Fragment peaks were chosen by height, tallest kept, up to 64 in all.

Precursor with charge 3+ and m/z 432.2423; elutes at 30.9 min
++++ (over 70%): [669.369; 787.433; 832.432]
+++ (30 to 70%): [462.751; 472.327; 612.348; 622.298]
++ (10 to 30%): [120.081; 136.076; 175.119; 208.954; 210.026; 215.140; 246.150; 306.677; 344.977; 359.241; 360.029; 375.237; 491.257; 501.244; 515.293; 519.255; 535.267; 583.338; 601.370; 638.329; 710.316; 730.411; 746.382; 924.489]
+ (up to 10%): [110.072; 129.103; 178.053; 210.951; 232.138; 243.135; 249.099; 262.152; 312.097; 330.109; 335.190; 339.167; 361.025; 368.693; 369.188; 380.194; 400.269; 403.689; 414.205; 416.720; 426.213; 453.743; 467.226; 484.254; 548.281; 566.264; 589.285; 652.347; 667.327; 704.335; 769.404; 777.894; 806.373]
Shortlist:
1. KLEHGEELLAR: 99%
Elemental formula: C56H95N17O18
Precursor mass error: +0.7 ppm
Matched intensity: 31%
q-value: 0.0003
Source protein: NADH dehydrogenase [ubiquinone] 1 beta subcomplex subunit 9 (CHLRE_11g467668v5, Q6UKY8)
Species: Chlamydomonas reinhardtii
Precursor neutral mass: 1293.705 Da
Identified fragments:
y_1	175.12
y_3	359.24
y_4	472.33
y_5	601.37
y_6	730.41
y_7	787.43
y_8	924.49
y_8²⁺	462.75
y_8-H2O²⁺	453.74
b_4-NH3	491.26
b_5-NH3	548.28
b_6-NH3²⁺	339.17
b_7-NH3	806.37
b_7-NH3²⁺	403.69
LEH internal	380.19
imm H	110.07

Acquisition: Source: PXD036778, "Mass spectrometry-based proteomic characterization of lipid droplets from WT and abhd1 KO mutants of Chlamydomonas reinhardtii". Species: Chlamydomonas reinhardtii. Recorded for this sample: material: isolated lipid droplets; treatment: nitrogen starvation; genotype: abhd1-1 knockout. The digestion used trypsin. Acquisition instrument: Q Exactive HF.